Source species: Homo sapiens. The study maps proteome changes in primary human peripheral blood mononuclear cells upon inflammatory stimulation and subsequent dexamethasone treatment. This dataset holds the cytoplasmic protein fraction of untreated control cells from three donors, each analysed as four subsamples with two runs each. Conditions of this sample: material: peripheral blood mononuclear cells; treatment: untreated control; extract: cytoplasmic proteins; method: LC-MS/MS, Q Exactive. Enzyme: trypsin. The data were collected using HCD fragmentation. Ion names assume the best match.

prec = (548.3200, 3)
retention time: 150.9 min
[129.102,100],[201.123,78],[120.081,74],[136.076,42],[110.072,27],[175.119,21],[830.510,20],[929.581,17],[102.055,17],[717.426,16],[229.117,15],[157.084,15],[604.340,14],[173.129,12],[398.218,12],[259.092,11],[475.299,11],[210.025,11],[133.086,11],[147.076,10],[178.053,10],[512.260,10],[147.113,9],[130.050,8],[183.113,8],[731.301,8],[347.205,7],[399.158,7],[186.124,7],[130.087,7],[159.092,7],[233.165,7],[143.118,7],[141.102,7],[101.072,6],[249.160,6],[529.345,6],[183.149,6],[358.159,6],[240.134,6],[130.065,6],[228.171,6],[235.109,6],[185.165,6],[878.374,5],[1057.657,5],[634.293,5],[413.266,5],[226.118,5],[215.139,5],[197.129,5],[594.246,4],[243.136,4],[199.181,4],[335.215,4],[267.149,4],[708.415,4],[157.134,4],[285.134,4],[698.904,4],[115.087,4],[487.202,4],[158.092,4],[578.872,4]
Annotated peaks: 175.119 -> y1, 347.205 -> y3, 475.299 -> y4, 604.340 -> y5, 717.426 -> y6, 830.510 -> y7, 929.581 -> y8, 1057.657 -> y9, 529.345 -> y9^2, 578.872 -> y10^2, 229.117 -> b2, 358.159 -> b3, 487.202 -> b4, 158.092 -> y1-NH3, 698.904 -> y12-H2O^2, 398.218 -> b7-H2O^2, 201.123 -> a2, 102.055 -> imm E
Peptide: DLEEVKVLLEKATR
Chance of being right: 99%
Modifications: none
Monoisotopic mass: 1641.9301 Da
Matched intensity: 33%
Backbone bonds with an ion: 11 of 13
Protein match: Calcyclin-binding protein (CACYBP, Q9HB71)
Order taken from the database: D1-L2, A12-T13